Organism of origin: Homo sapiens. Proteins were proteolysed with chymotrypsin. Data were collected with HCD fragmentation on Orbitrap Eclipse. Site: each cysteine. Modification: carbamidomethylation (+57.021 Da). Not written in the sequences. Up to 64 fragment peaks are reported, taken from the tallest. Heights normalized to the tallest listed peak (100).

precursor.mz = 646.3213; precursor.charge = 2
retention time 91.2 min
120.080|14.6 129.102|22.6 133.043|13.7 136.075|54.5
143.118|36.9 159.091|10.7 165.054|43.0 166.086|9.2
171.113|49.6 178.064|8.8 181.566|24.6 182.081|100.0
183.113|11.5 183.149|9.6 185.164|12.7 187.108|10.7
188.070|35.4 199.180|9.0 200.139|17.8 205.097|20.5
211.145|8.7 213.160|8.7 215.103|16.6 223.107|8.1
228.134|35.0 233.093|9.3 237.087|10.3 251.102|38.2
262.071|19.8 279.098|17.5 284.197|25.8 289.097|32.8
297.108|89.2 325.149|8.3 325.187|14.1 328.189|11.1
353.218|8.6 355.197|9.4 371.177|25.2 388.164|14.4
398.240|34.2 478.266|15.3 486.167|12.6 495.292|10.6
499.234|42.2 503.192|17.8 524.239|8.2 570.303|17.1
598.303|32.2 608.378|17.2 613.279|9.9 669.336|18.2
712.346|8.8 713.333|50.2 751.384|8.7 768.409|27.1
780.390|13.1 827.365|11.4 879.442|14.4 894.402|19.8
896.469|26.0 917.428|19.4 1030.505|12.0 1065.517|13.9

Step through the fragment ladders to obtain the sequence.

The precursor ion at m/z 646.3213 carries charge 2+, so its neutral mass is 1290.628 Da.

y series, read from the C-terminus, starting from water plus a proton (19.018):
y1 182.081: +163.063 = Y
y2 297.108: +115.027 = D
y4 524.239: +227.131 = a gap that could be A + R, or L/I + N, or Q + V
y ion 894.402: +370.163 = an unassigned stretch
The whole peptide (MH+) lies 397.23 above the last y ion, matching an unassigned stretch

b series, read from the N-terminus, starting from a proton (1.007):
b2 171.113: +170.106 = a gap that could be A + V, or G + L/I
b3 284.197: +113.084 = L/I
b4 398.240: +114.043 = N
b5 495.292: +97.052 = P
b6 608.378: +113.086 = L/I
b7 768.409: +160.031 = C(+57.02)
b8 896.469: +128.060 = Q
From the final b ion to the whole peptide (MH+ minus water): 377.16 = an unassigned stretch

Joining the ladders at b 896.469 and y 297.108: 99.07 = V

That gives [170.106]LNPLCQVDY; these steps do not settle the rest. Any L could be I.

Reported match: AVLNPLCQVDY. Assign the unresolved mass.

Gap 170.106 -> AV (170.106)
Its calculated mass is 1290.628 Da, and the precursor gives 1290.628.

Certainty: 0.99
Fragment assignments:
* 182.081 = y1
* 297.108 = y2
* 524.239 = y4
* 894.402 = y7
* 171.113 = b2
* 284.197 = b3
* 398.240 = b4
* 495.292 = b5
* 608.378 = b6
* 768.409 = b7
* 896.469 = b8
* 279.098 = y2-18
* 478.266 = b5-17
* 751.384 = b7-17
* 879.442 = b8-17
* 143.118 = a2
* 183.149 = PL-28 internal
* 185.164 = VL-28 internal
* 187.108 = VD-28 internal
* 200.139 = LN-28 internal
* 211.145 = PL internal
* 213.160 = VL internal
* 215.103 = VD internal
* 228.134 = LN internal
* 289.097 = CQ internal
* 325.187 = LNP internal
* 371.177 = PLC internal
* 388.164 = CQV internal
* 499.234 = PLCQ internal
* 503.192 = CQVD internal
* 598.303 = PLCQV internal
* 713.333 = PLCQVD internal
* 133.043 = imm(C(cam))
* 136.075 = imm(Y)